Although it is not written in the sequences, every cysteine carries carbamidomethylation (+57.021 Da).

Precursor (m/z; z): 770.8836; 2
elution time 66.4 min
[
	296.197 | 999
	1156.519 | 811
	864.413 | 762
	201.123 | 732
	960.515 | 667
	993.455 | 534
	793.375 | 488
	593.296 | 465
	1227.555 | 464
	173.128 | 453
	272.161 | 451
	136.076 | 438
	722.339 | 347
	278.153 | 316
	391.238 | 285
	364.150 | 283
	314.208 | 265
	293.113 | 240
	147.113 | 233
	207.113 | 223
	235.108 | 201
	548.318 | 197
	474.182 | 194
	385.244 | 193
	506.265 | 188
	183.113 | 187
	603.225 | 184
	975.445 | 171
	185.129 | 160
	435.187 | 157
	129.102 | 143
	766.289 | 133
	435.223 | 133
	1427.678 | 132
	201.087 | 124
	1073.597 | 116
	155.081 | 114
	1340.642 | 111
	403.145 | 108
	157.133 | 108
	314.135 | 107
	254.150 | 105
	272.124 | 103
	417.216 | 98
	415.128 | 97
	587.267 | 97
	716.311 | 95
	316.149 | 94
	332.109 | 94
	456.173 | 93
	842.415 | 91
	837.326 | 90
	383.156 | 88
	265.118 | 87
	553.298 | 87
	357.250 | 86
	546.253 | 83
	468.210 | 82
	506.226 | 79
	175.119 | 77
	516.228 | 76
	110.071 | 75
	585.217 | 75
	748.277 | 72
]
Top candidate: ISLAYEAAESDIMK
P(correct): 99%
Modified residues: none
Molecular formula: C67H109N15O24S
Theoretical neutral mass: 1539.7491 Da
Mass error: +2.3 ppm
Share of listed intensity explained: 78%
Cleavages seen: 13 of 13
Measured neutral mass: 1539.753 Da
Residues whose order the peaks leave open: none
What each peak is:
[
	296.197 | 999 <b3-H2O>
	1156.519 | 811 <y10>
	864.413 | 762 <y8>
	201.123 | 732 <b2>
	960.515 | 667 <?>
	993.455 | 534 <y9>
	793.375 | 488 <y7>
	593.296 | 465 <y5>
	1227.555 | 464 <y11>
	173.128 | 453 <a2>
	272.161 | 451 <int(SLA)>
	136.076 | 438 <imm Y>
	722.339 | 347 <y6>
	278.153 | 316 <y2>
	391.238 | 285 <y3>
	364.150 | 283 <int(AYE)>
	314.208 | 265 <b3>
	293.113 | 240 <int(YE)>
	147.113 | 233 <y1>
	207.113 | 223 <int(AY-CO)>
	235.108 | 201 <int(AY)>
	548.318 | 197 <?>
	474.182 | 194 <?>
	385.244 | 193 <b4>
	506.265 | 188 <y4>
	183.113 | 187 <b2-H2O>
	603.225 | 184 <?>
	975.445 | 171 <y9-H2O>
	185.129 | 160 <int(LA)>
	435.187 | 157 <int(AYEA)>
	129.102 | 143 <y1-H2O>
	766.289 | 133 <?>
	435.223 | 133 <int(SLAY)>
	1427.678 | 132 <y13>
	201.087 | 124 <int(EA)>
	1073.597 | 116 <?>
	155.081 | 114 <?>
	1340.642 | 111 <y12>
	403.145 | 108 <int(AESD)>
	157.133 | 108 <int(LA-CO)>
	314.135 | 107 <?>
	254.150 | 105 <int(SLA-H2O)>
	272.124 | 103 <int(EAA)>
	417.216 | 98 <?>
	415.128 | 97 <?>
	587.267 | 97 <?>
	716.311 | 95 <?>
	316.149 | 94 <int(SDI)>
	332.109 | 94 <int(ESD)>
	456.173 | 93 <?>
	842.415 | 91 <?>
	837.326 | 90 <?>
	383.156 | 88 <?>
	265.118 | 87 <int(YE-CO)>
	553.298 | 87 <?>
	357.250 | 86 <a4>
	546.253 | 83 <?>
	468.210 | 82 <?>
	506.226 | 79 <?>
	175.119 | 77 <?>
	516.228 | 76 <?>
	110.071 | 75 <?>
	585.217 | 75 <?>
	748.277 | 72 <?>
]

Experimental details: The analysed material came from Homo sapiens. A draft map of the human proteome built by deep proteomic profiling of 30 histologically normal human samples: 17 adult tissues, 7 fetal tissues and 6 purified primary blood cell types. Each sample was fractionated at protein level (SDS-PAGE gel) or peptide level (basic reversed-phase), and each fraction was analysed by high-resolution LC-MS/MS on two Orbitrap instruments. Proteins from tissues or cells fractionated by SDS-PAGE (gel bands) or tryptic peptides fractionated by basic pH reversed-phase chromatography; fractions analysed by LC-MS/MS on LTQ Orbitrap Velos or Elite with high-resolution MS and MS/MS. Sample conditions: clinical group: histologically normal; time: adult; material: frontal cortex; extract: basic reversed-phase peptide fractionation; method: basic reversed-phase fractionation, LTQ Orbitrap Elite; fraction: 08. Fragmentation mode: HCD.